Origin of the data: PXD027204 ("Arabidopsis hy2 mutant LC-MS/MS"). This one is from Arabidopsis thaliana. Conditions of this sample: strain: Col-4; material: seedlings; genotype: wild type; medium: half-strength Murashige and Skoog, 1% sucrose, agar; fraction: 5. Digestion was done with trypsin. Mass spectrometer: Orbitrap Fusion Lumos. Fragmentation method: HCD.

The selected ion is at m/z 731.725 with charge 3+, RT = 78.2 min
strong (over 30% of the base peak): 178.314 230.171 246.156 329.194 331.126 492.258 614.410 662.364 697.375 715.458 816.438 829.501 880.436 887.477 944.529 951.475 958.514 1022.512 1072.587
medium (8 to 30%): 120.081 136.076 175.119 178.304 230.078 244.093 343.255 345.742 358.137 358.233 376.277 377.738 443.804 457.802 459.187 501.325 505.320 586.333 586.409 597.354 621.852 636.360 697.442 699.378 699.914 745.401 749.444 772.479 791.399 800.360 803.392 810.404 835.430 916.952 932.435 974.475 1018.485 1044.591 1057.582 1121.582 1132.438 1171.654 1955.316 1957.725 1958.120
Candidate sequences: {"[TMT6plex]-LTGITGGDQVAAAM[Oxidation]GIYGPR": "99%"}
Theoretical neutral mass: 2192.1462 Da
Share of listed intensity explained: 63%
Backbone bonds with an ion: 15 of 19
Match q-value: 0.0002
Precursor neutral mass: 2192.153 Da
Annotation:
136.08,Y immonium
175.12,y1
230.08,int GGD
230.17,whole tag
244.09,int DQ
329.19,y3
331.13,int TGGD
343.26,b1
358.14,int GGDQ
492.26,y4
501.33,b3
614.41,b4
662.36,y6
697.44,b5-H2O
715.46,b5
745.40,y7-CH4SO
772.48,b6
816.44,y8-CH4SO
829.50,b7
880.44,y8
887.48,y9-CH4SO
916.95,y19-H2O++
944.53,b8
951.48,y9
958.51,y10-CH4SO
1022.51,y10
1044.59,a9
1057.58,y11-CH4SO
1072.59,b9
1121.58,y11
1171.65,b10